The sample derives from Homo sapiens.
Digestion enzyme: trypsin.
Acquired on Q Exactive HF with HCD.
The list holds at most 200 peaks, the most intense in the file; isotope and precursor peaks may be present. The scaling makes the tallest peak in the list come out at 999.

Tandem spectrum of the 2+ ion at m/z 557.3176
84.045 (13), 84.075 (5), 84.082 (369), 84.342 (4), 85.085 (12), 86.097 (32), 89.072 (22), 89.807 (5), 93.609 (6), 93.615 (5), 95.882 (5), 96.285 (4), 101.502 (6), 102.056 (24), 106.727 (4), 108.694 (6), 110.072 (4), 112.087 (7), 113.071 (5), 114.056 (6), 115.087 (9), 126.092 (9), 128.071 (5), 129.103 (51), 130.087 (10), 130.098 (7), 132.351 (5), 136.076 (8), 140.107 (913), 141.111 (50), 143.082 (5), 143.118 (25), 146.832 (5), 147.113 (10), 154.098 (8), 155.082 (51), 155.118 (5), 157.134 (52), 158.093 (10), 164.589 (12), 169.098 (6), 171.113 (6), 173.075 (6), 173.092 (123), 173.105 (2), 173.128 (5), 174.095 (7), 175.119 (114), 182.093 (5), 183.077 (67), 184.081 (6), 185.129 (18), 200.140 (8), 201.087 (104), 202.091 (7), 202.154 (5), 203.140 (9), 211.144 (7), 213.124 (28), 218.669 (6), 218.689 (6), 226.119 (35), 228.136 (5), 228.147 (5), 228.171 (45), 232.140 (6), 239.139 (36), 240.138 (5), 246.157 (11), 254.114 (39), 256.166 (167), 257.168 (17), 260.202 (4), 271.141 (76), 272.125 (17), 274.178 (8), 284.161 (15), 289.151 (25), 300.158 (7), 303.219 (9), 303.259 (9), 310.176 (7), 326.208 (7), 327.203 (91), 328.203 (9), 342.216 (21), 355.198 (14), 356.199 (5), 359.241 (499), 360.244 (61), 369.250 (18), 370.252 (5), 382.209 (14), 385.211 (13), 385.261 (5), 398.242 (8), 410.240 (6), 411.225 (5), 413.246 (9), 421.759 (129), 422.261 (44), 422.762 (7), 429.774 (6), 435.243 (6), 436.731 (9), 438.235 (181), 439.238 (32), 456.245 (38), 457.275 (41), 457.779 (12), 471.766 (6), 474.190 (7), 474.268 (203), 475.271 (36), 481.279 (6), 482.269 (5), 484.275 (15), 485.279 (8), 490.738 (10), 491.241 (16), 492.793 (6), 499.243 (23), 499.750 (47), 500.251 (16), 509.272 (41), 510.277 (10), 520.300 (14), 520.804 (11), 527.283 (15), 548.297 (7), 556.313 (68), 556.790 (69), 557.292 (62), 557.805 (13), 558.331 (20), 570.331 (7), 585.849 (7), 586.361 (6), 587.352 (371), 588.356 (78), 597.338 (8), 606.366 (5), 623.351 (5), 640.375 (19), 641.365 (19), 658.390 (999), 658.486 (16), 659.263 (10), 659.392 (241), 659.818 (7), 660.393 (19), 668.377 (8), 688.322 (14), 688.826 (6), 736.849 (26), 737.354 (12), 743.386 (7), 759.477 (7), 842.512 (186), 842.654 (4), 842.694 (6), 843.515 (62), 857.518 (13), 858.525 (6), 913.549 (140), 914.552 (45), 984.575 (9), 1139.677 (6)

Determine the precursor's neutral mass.
With 1.00728 as the proton mass, (m/z − 1.00728) × 2 = 1112.621 Da.

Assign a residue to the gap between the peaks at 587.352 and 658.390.
That is a gap of 71.038, so it matches alanine (A) (residue mass 71.037).

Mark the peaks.
175.119 y1 +R, 359.241 y2 +K[+56.0262], 474.268 y3 +D, 587.352 y4 +L, 658.390 y5 +A, 842.512 y6 +K[+56.0262], 421.759 y6(2+), 913.549 y7 +A, 457.275 y7(2+), 492.793 y8(2+) +A, 201.087 b2 +EA, 272.125 b3 +A, 456.245 b4 +K[+56.0262], 527.283 b5 +A, 158.093 y1-17, 342.216 y2-17, 570.331 y4-17, 641.365 y5-17, 413.246 y6-17(2+), 183.077 b2-18, 254.114 b3-18, 438.235 b4-18, 509.272 b5-18, 102.056 a1, 173.092 a2, 115.087 AA-28 internal, 143.082 AA internal, 157.134 AL-28 internal, 185.129 AL internal, 228.171 AK[+56.0262]-28 internal, 256.166 AK[+56.0262] internal, 300.158 DK[+56.0262] internal, 327.203 AAK[+56.0262] internal, 369.250 K[+56.0262]AL internal, 398.242 AAK[+56.0262]A internal, 484.275 K[+56.0262]ALD internal, 84.045 imm. E-18, 86.097 imm. L/I, 112.087 imm. R-17, 174.095 a2 M+1, 184.081 b2-18 M+1, 202.091 b2 M+1, 257.168 AK[+56.0262] internal M+1, 360.244 y2 M+1, 370.252 K[+56.0262]AL internal M+1, 422.261 y6(2+) M+1, 422.762 y6(2+) M+2, 439.238 b4-18 M+1, 457.779 y7(2+) M+1, 475.271 y3 M+1, 485.279 K[+56.0262]ALD internal M+1, 510.277 b5-18 M+1, 588.356 y4 M+1, 659.392 y5 M+1, 660.393 y5 M+2, 843.515 y6 M+1, 914.552 y7 M+1

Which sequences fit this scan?
EAAK[+56.0262]ALDK[+56.0262]R - 90%

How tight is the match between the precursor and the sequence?
Theoretical m/z = 557.3168, thus error = +1.5 ppm.

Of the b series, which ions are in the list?
b2, b3, b4 and b5.

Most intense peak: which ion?
For m/z 658.390, the assignment is y5: the last 5 residues (ALDKR), charge 1+.